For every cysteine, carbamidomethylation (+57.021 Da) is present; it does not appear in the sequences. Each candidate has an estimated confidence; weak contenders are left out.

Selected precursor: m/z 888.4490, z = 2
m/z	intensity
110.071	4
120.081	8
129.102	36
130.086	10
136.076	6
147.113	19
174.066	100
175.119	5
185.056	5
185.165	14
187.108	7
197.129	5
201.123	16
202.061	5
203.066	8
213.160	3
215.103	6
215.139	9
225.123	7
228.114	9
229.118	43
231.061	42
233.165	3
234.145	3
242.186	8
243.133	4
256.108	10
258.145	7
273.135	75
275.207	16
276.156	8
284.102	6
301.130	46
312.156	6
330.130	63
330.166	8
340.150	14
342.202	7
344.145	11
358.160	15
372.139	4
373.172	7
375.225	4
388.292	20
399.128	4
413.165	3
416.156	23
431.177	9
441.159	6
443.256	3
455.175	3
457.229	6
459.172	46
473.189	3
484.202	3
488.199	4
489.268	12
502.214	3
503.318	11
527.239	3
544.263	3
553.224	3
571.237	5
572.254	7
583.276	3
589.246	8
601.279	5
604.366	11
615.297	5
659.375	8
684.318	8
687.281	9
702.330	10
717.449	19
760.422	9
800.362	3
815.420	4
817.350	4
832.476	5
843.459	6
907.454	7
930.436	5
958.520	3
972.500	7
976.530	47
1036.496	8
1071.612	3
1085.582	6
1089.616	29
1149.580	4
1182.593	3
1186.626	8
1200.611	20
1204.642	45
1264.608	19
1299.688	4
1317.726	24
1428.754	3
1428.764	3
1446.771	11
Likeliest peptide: DDVELDLSGDLTDLKK (99%)
Modified residues: none; Formula: C75H126N18O31; Intensity explained: 48%; Bond coverage: 13 of 15; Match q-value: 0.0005; Taxon: Spodoptera frugiperda; Precursor neutral mass: 1774.883 Da; Order not shown by the fragments: S8-G9
Interpreted peaks: 129.102 = y1-H2O | 130.086 = y1-NH3 | 147.113 = y1 | 203.066 = a2 | 231.061 = b2 | 258.145 = int. LSG | 275.207 = y2 | 312.156 = int. DLT-H2O | 330.130 = b3 | 330.166 = int. DLT | 340.150 = int. ELD-H2O | 342.202 = int. VEL | 344.145 = int. DVE | 358.160 = int. ELD | 373.172 = int. DLSG | 388.292 = y3 | 431.177 = a4 | 441.159 = b4-H2O | 457.229 = int. DVEL | 459.172 = b4 | 503.318 = y4 | 544.263 = a5 | 572.254 = b5 | 604.366 = y5 | 687.281 = b6 | 717.449 = y6 | 800.362 = b7 | 832.476 = y7 | 958.520 = y9-H2O | 976.530 = y9 | 1071.612 = y10-H2O | 1089.616 = y10 | 1186.626 = y11-H2O | 1204.642 = y11 | 1317.726 = y12 | 1428.754 = y13-H2O | 1446.771 = y13

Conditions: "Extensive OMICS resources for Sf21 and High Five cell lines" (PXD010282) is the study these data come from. The study's record names Spodoptera frugiperda and Trichoplusia ni. The digesting enzyme was trypsin. Fragment peaks have been charge-reduced to 1+ wherever their charge could be determined.